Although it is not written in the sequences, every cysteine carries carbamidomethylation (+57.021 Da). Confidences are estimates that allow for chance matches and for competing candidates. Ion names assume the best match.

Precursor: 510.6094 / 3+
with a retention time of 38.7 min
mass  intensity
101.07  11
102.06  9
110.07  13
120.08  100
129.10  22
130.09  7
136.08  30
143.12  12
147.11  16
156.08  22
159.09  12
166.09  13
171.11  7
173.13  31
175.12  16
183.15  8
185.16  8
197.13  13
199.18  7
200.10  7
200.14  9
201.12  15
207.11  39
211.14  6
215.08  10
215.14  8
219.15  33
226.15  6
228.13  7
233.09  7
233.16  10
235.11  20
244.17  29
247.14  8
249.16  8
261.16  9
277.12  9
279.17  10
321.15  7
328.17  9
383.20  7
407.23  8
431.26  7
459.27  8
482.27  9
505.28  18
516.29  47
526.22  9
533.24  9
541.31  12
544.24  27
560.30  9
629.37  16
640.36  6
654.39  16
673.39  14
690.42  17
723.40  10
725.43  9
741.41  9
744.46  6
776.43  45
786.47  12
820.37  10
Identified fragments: 175.12 (y1), 459.27 (y5), 516.29 (y6), 629.37 (y7), 776.43 (y8), 544.24 (b6), 526.22 (b6-H2O), 228.13 (a3), 120.08 (imm(F))
First choice: SPASSNPLFLGGAGVR, 90%
Mods: none
Theoretical neutral mass: 1528.7998 Da
Matched intensity: 28%
Bond coverage: 6 of 15
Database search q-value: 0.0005
Measured neutral mass: 1528.806 Da
Further peaks fit a co-eluting peptide: KPTEIATVGLLYPK, 3+, precursor 510.64. Ions: 147.11 (y1), 226.15 (b2), 244.17 (y2), 407.23 (y3), 640.36 (b6), 690.42 (y6), 741.41 (b7)

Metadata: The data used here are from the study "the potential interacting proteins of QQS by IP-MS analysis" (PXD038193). The sample is from Arabidopsis thaliana. Sample conditions: material: anthers; time: flower stage 12-15; genotype: wild type; extract: anti-FLAG immunoprecipitation. Proteolysis was carried out with trypsin. Measured on LTQ (HCD).